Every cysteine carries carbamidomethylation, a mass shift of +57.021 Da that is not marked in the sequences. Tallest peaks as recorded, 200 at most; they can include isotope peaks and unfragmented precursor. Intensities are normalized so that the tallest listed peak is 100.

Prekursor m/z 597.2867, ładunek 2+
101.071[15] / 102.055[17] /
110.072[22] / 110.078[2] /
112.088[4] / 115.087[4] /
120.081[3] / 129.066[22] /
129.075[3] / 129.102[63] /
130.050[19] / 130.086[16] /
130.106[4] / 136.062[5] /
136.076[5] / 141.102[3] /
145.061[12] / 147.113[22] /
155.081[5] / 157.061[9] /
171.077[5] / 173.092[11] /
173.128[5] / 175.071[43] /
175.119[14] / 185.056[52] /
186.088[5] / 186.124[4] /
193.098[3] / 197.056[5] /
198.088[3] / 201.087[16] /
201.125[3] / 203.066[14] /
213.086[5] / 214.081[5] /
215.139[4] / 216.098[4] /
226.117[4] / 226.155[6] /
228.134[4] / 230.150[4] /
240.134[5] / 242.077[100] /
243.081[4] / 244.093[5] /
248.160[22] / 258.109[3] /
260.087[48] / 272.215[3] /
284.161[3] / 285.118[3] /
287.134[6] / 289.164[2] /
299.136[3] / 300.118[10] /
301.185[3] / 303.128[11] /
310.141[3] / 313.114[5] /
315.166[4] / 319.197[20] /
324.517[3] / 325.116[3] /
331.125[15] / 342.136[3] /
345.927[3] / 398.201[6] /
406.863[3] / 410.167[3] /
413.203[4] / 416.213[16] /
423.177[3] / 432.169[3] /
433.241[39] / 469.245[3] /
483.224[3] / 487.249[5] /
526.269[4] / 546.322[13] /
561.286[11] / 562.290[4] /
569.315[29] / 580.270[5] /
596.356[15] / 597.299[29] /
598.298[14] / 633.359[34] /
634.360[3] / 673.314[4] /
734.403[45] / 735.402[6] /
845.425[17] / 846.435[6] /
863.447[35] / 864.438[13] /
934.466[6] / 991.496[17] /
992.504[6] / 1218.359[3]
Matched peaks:
147.113	y1
248.160	y2
319.197	y3
433.241	y4
546.322	y5
633.359	y6
734.403	y7
863.447	y8
991.496	y10
203.066	b2
260.087	b3
331.125	b4
129.102	y1-H2O
130.086	y1-NH3
230.150	y2-H2O
301.185	y3-H2O
416.213	y4-NH3
845.425	y8-H2O
487.249	y10-H2O++
185.056	b2-H2O
242.077	b3-H2O
313.114	b4-H2O
175.071	a2
303.128	a4
101.071	GA-CO internal
129.066	GA internal
145.061	SG internal
155.081	AT-H2O internal
173.092	AT internal
173.128	SI-CO internal
186.088	NA internal
198.088	SGA-H2O internal
201.087	AE internal
201.125	SI internal
216.098	SGA internal
228.134	IN internal
258.109	GAE internal
287.134	NAT internal
315.166	SIN internal
102.055	imm. E
130.106	y1-H2O isotope
243.081	b3-H2O isotope
634.360	y6 isotope
735.402	y7 isotope
846.435	y8-H2O isotope
992.504	y10 isotope
Best candidate: DSGAETSINATK
Probability: 0.99
Alternative assignments: none found
Modifications: none | Formula: C47H80N14O22 | Precursor error: +1.4 ppm | Matched intensity: 70% | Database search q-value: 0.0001 | Protein match: HTH La-type RNA-binding domain-containing protein (NCU02720, Q7SGC9) | Residues: 405-416 | Species: Neurospora crassa | Precursor neutral mass: 1192.559 Da | Residues the ladder does not order: D1-S2

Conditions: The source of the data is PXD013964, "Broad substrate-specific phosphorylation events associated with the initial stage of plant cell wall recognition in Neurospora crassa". The sample material stems from Neurospora crassa. Recorded for this sample: strain: FGSC 2489; genotype: wild type; medium: Vogel's salts, pre-grown on 2% sucrose; treatment: glucomannodextrins; dose: 2 mM; time: 2 minute. The proteins had been digested by trypsin. The spectra were recorded on Q Exactive.